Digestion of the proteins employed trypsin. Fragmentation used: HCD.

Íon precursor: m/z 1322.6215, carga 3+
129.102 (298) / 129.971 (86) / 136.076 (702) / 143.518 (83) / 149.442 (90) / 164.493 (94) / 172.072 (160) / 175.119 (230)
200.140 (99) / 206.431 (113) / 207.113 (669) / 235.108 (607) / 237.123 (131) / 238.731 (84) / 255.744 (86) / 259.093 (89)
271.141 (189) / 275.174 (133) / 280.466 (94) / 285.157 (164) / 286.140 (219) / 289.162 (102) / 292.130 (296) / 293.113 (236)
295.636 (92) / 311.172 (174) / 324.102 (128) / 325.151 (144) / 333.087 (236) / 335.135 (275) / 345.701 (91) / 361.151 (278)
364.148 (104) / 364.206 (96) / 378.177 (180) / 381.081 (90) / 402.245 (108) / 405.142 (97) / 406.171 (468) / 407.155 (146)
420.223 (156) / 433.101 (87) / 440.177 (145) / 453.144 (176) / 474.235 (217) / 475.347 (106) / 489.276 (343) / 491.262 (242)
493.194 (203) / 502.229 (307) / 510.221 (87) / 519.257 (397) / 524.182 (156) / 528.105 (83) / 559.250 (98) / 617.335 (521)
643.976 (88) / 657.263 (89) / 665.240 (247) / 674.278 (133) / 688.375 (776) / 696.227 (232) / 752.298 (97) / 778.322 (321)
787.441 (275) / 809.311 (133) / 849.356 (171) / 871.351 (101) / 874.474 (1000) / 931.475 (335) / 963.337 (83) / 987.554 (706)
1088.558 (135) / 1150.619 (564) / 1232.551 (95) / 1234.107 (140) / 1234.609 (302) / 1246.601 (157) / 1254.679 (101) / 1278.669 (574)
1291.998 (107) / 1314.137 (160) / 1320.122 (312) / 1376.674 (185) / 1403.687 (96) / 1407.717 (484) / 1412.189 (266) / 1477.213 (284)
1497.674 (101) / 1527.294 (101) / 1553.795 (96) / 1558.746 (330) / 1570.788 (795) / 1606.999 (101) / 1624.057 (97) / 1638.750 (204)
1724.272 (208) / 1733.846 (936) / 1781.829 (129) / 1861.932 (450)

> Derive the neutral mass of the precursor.
The calculation (m/z − 1.00728) × 3 returns 3964.843 Da.

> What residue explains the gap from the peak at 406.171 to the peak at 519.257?
Subtraction gives 113.086, which matches the residue mass of leucine or isoleucine (L/I) (113.084).

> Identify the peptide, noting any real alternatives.
  AYGNLGDC(cam)YEALGDYEEAIKYYEQYLSVAQSLNR, almost certain, 99%

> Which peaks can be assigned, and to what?
136.076 -> imm Y, 172.072 -> GN internal, 175.119 -> y1+, 207.113 -> a2+, 235.108 -> b2+, 259.093 -> EE internal, 285.157 -> GNL internal, 286.140 -> LGD internal, 289.162 -> y2+, 292.130 -> b3+, 293.113 -> YE internal, 324.102 -> C(cam)Y internal, 333.087 -> GDC(cam) internal, 335.135 -> YGN internal, 364.148 -> YEA internal, 378.177 -> a4+, 402.245 -> y3+, 406.171 -> b4+, 453.144 -> C(cam)YE internal, 489.276 -> y4+, 491.262 -> a5+, 493.194 -> YEEA internal, 502.229 -> b5-NH3+, 519.257 -> b5+, 524.182 -> C(cam)YEA internal, 559.250 -> b6-NH3+, 617.335 -> y5+, 674.278 -> b7-NH3+, 688.375 -> y6+, 787.441 -> y7+, 874.474 -> y8+, 931.475 -> y15++, 987.554 -> y9+, 1150.619 -> y10+, 1234.107 -> y20++, 1234.609 -> y20++ M+1, 1278.669 -> y11+, 1320.122 -> y22++, 1376.674 -> y23++, 1403.687 -> y24-NH3++, 1407.717 -> y12+, 1412.189 -> y24++, 1570.788 -> y13+, 1724.272 -> y29++, 1733.846 -> y14+, 1861.932 -> y15+

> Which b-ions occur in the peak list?
b2, b3, b4 and b5.

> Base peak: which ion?
m/z 874.474, ion y8+, the last 8 residues (SVAQSLNR), charge 1+.

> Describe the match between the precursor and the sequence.
The calculated m/z is 1322.6107, so the error is +8.2 ppm.

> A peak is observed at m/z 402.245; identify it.
The ion y3+ accounts for m/z 402.245: the last 3 residues (LNR), charge 1+.